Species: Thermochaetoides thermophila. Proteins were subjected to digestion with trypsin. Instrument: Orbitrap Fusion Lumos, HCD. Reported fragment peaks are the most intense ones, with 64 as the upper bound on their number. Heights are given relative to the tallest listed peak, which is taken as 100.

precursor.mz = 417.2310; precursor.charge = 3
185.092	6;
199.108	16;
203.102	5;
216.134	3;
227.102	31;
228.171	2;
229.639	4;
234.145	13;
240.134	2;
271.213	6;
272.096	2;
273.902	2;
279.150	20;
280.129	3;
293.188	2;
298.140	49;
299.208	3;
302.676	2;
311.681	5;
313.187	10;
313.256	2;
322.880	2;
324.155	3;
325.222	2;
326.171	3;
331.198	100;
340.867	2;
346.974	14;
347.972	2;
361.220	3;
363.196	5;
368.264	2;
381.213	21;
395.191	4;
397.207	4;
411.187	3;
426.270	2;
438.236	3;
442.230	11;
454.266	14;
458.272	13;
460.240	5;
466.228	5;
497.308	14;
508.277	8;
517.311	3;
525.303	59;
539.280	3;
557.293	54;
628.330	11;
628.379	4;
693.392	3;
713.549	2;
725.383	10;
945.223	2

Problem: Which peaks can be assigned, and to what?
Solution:
m/z 234.145: y2
m/z 331.198: y3
m/z 460.240: y4
m/z 557.293: y5
m/z 279.150: y5²⁺
m/z 628.330: y6
m/z 725.383: y7
m/z 363.196: y7²⁺
m/z 228.171: b2
m/z 325.222: b3
m/z 454.266: b4
m/z 525.303: b5
m/z 311.681: b6²⁺
m/z 693.392: b7
m/z 216.134: y2-H2O
m/z 313.187: y3-H2O
m/z 442.230: y4-H2O
m/z 539.280: y5-H2O
m/z 508.277: b5-NH3
m/z 302.676: b6-H2O²⁺
m/z 426.270: a4
m/z 497.308: a5
m/z 185.092: int PS
m/z 199.108: int PE-CO
m/z 227.102: int PE
m/z 240.134: int APA
m/z 280.129: int PEA-H2O
m/z 298.140: int PEA
m/z 324.155: int PEP
m/z 326.171: int VPE
m/z 395.191: int PEAP
m/z 397.207: int VPEA
m/z 411.187: int PEPS
m/z 466.228: int PEAPA

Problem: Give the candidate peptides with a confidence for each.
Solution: KVPEAPAPEPSK
Confidence: confident